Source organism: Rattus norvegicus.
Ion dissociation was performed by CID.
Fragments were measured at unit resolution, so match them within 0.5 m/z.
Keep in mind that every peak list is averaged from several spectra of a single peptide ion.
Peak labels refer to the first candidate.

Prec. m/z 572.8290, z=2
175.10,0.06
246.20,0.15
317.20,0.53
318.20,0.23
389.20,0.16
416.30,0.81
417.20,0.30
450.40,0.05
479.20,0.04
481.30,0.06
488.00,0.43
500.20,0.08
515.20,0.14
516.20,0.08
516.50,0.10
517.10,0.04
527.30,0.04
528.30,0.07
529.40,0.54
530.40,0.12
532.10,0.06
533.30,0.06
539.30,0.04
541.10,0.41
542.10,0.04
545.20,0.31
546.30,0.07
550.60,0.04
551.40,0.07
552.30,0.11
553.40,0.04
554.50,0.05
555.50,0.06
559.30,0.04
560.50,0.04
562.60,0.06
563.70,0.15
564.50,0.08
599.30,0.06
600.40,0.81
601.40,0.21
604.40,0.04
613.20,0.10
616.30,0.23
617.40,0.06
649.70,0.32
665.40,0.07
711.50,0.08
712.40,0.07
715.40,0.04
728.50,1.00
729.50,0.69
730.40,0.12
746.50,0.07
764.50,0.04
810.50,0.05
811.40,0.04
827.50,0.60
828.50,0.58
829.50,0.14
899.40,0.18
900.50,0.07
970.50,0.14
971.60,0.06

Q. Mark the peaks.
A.
- 175.10: y1
- 246.20: y2
- 317.20: y3
- 318.20: b3
- 389.20: a4
- 416.30: y4
- 417.20: b4
- 488.00: y9^2
- 516.50: y10^2
- 527.30: b5-18
- 528.30: b5-17
- 529.40: y5
- 530.40: y5 isotope
- 545.20: b5
- 546.30: b5 isotope
- 563.70: precursor-18^2
- 599.30: b6-17
- 600.40: y6
- 601.40: y6 isotope
- 616.30: b6
- 617.40: b6 isotope
- 728.50: y7
- 827.50: y8
- 899.40: b9
- 900.50: b9 isotope
- 970.50: b10
- 971.60: b10 isotope

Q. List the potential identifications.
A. LGM(ox)VQAIVAAR (confidence 99%)

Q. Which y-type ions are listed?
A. y1, y2, y3, y4, y5, y6, y7, y8, y9 and y10.